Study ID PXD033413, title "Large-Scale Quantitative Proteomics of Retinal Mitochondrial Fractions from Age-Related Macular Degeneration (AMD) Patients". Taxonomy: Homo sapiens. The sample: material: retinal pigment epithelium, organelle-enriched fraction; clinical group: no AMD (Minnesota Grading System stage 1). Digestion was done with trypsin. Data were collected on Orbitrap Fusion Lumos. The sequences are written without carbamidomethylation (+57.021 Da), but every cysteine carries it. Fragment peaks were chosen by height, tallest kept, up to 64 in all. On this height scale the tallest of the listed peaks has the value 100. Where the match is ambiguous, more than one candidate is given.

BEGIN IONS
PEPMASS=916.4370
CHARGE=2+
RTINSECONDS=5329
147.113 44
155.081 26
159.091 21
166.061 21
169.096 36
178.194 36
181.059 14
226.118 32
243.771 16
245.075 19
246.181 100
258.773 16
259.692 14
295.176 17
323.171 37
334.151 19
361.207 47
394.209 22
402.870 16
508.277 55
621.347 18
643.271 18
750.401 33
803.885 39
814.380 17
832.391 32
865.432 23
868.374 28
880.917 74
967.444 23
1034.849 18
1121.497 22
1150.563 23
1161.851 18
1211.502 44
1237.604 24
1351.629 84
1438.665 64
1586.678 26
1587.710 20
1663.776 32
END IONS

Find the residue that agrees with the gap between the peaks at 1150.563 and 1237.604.
Taking the difference yields 87.041, in agreement with serine (S), residue mass 87.032.

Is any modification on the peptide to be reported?
No, none.

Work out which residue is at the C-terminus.
Lysine, written K.

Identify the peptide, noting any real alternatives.
APGPASGGSGEVDELFDVK, probability 99%

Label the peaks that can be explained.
{"147.113": "y1", "246.181": "y2", "361.207": "y3", "508.277": "y4", "750.401": "y6", "865.432": "y7", "1150.563": "y10", "1237.604": "y11", "1351.629": "y13", "1438.665": "y14", "803.885": "y16²⁺", "1663.776": "y17", "832.391": "y17²⁺", "880.917": "y18²⁺", "169.096": "b2", "226.118": "b3", "323.171": "b4", "394.209": "b5", "868.374": "b11", "967.444": "b12", "1211.502": "b14", "1586.678": "b17", "295.176": "a4", "155.081": "internal PG", "245.075": "internal DE"}

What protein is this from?
Coatomer subunit epsilon (COPE, O14579), residues 5 to 23.

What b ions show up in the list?
b2, b3, b4, b5, b11, b12, b14 and b17.